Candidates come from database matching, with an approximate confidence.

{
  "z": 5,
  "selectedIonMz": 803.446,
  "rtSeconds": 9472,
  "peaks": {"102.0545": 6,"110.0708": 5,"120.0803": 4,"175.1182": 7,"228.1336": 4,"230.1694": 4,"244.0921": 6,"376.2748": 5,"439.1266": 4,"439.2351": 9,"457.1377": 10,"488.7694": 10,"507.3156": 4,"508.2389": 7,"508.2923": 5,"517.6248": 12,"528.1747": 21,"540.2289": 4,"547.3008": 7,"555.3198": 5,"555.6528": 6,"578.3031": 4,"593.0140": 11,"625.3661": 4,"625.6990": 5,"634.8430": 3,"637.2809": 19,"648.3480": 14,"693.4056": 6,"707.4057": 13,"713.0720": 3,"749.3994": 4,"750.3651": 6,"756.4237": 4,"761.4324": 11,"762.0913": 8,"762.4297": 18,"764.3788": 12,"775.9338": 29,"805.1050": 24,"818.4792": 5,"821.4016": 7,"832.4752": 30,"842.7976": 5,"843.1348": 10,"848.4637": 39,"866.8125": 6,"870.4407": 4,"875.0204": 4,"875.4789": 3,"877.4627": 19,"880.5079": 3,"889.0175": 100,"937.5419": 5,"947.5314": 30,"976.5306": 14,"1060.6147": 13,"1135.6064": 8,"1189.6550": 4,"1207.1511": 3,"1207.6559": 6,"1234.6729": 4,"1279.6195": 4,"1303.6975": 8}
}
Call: (tmt)-VLENTFRPQVHLLPPPSEELALNELVSLTC(cam)LVR
How sure: 0.99
Molecular formula: C178[13C]4H299N46[15N]O52S
Matched intensity: 72%
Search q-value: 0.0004
Precursor neutral mass: 4012.194 Da
Order not fixed by the main ion series: V1-V10, P15-E18, A21-L22, C30-V32
What each peak is: 175.1182 y1 | 547.3008 y4 | 648.3480 y5 | 761.4324 y6 | 848.4637 y7 | 947.5314 y8 | 1060.6147 y9 | 1189.6550 y10 | 1303.6975 y11 | 707.4057 b10 2+ | 775.9338 b11 2+ | 517.6248 b11 3+ | 832.4752 b12 2+ | 555.3198 b12 3+ | 889.0175 b13 2+ | 593.0140 b13 3+ | 937.5419 b14 2+ | 625.3661 b14 3+ | 762.0913 b18 3+ | 1207.1511 b19 2+ | 805.1050 b19 3+ | 842.7976 b20 3+ | 880.5079 b13-NH3 2+ | 228.1336 internal QV | 244.0921 internal EN | 508.2389 internal PPPSE | 540.2289 internal PPSEE | 637.2809 internal PPPSEE | 102.0545 E immonium | 110.0708 H immonium | 120.0803 F immonium | 230.1694 tag ion | 555.6528 b12 3+ isotope | 625.6990 b14 3+ isotope | 762.4297 b18 3+ isotope | 843.1348 b20 3+ isotope | 1207.6559 b19 2+ isotope

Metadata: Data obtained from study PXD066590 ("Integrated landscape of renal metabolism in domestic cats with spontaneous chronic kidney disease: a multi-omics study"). Derived from Felis catus. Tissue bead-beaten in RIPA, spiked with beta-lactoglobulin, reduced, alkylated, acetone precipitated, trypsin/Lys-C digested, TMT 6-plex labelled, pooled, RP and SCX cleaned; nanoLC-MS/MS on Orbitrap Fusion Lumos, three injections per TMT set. Sample details: material: kidney cortex. Digestion enzyme: trypsin. The mass spectrometer was Orbitrap Fusion Lumos.